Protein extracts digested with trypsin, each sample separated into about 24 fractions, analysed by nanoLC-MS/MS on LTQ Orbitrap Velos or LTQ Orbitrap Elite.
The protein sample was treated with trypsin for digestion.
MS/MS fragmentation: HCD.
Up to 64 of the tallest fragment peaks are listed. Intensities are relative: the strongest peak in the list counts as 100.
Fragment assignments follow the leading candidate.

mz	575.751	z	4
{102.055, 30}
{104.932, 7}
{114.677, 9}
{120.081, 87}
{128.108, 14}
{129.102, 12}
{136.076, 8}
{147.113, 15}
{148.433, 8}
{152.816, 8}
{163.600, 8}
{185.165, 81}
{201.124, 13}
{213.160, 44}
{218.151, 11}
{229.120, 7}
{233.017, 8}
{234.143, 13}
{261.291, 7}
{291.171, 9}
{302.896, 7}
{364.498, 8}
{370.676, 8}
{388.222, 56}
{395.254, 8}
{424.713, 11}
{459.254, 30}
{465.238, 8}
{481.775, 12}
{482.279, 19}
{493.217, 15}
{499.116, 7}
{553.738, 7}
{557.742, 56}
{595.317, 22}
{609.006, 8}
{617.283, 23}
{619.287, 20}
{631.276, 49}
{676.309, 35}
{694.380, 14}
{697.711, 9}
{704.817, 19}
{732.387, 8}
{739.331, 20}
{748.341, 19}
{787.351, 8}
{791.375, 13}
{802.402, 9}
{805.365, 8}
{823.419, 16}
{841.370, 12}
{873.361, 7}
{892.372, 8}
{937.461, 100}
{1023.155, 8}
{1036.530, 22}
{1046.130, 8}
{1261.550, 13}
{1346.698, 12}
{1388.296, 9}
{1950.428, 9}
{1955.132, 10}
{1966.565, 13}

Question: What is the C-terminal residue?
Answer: K = lysine.

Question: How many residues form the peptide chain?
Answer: 19 residues in total.

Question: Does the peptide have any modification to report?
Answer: Yes, report acetylation on the N-terminus, carbamidomethylation on C4 and carbamidomethylation on C14.

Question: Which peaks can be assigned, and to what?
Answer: 147.113 = y1+ +K, 234.143 = y2+ +S, 291.171 = y3+ +G, 388.222 = y4+ +P, 459.254 = y5+ +A, 619.287 = y6+ +C[Carbamidomethyl], 676.309 = y7+ +G, 805.365 = y8+ +E, 892.372 = y9+ +S, 493.217 = b7++, 557.742 = b8++ +E, 1261.550 = b9+ +F, 631.276 = b9++, 704.817 = b10++ +F, 841.370 = b13++ +SEG, 129.102 = y1-H2O+, 787.351 = y8-H2O+, 739.331 = b11-H2O++, 128.108 = a1+, 102.055 = Imm-E, 120.081 = Imm-F

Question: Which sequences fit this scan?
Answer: [Acetyl]-INHC[Carbamidomethyl]RFDEFFSEGC[Carbamidomethyl]APGSK, probability 99%

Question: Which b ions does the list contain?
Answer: b7, b8, b9, b10 and b13.

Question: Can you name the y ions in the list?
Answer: y1, y2, y3, y4, y5, y6, y7, y8 and y9.

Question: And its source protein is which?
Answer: Serotransferrin (TF, P02787), residues 490 to 508.